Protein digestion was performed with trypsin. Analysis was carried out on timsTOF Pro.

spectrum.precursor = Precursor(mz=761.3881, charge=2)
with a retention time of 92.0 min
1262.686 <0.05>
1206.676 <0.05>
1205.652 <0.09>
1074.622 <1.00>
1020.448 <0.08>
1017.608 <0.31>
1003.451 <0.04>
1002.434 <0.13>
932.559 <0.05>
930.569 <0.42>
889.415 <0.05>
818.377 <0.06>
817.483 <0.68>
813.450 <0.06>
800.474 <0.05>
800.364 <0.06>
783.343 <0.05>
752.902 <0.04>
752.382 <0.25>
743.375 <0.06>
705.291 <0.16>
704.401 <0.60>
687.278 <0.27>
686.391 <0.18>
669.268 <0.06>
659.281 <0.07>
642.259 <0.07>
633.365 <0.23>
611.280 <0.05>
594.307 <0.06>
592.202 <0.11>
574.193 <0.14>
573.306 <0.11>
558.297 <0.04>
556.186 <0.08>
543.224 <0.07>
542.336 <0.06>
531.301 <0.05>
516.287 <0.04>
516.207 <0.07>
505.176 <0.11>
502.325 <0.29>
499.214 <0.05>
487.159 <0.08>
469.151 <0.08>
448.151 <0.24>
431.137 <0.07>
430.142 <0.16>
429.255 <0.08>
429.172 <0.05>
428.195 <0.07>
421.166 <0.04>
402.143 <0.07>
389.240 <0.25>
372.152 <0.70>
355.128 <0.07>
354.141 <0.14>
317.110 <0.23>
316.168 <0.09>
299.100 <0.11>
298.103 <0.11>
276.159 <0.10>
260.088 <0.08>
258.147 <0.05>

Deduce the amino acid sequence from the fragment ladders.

The precursor, m/z 761.3881 with charge state 2+, has neutral mass 1520.762 Da.

y ladder, starting at 19.018 for water plus a proton, read from the C-terminus:
y2 276.159: +257.141 = perhaps E + K, or R + T (order unknown)
y3 389.240: +113.081 = L/I
y4 502.325: +113.085 = L/I
y5 633.365: +131.040 = M
y6 704.401: +71.036 = A
y7 817.483: +113.082 = L/I
y8 930.569: +113.086 = L/I
y9 1017.608: +87.039 = S
y10 1074.622: +57.014 = G
y11 1205.652: +131.030 = M
y12 1262.686: +57.034 = G
From the last y ion up to MH+: 259.08 = perhaps C(+57.02) + V, or M + Q (order unknown)

The b-ion series, read from the N-terminus, with a start of 1.007 (one proton):
b(n) 260.088: +259.081 = perhaps C(+57.02) + V, or M + Q (order unknown)
b(n) 317.110: +57.022 = G
b(n) 448.151: +131.041 = M
b(n) 505.176: +57.025 = G
b(n) 592.202: +87.026 = S
b(n) 705.291: +113.089 = L/I
b(n) 818.377: +113.086 = L/I
b(n) 889.415: +71.038 = A
b(n) 1020.448: +131.033 = M

Result: [gap 259.081]GMGSLLAMLL[gap 257.141], incomplete where a mass is shown. Read L as L or I.

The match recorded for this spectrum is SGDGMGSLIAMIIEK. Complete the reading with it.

The gap of 259.081 is SGD, calculated 259.080.
The gap of 257.141 is EK, calculated 257.138.
Total: 1520.758 Da calculated, 1520.762 Da from the precursor.

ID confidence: 0.99
Interpreted peaks:
mz,ion
276.159,y2
389.240,y3
502.325,y4
633.365,y5
704.401,y6
817.483,y7
930.569,y8
1017.608,y9
1074.622,y10
1205.652,y11
1262.686,y12
260.088,b3
317.110,b4
448.151,b5
505.176,b6
592.202,b7
705.291,b8
818.377,b9
889.415,b10
1020.448,b11
258.147,y2-H2O
686.391,y6-H2O
299.100,b4-H2O
430.142,b5-H2O
487.159,b6-H2O
574.193,b7-H2O
687.278,b8-H2O
800.364,b9-H2O
1002.434,b11-H2O
752.382,p-H2O²⁺
316.168,internal IAM
429.255,internal LIAM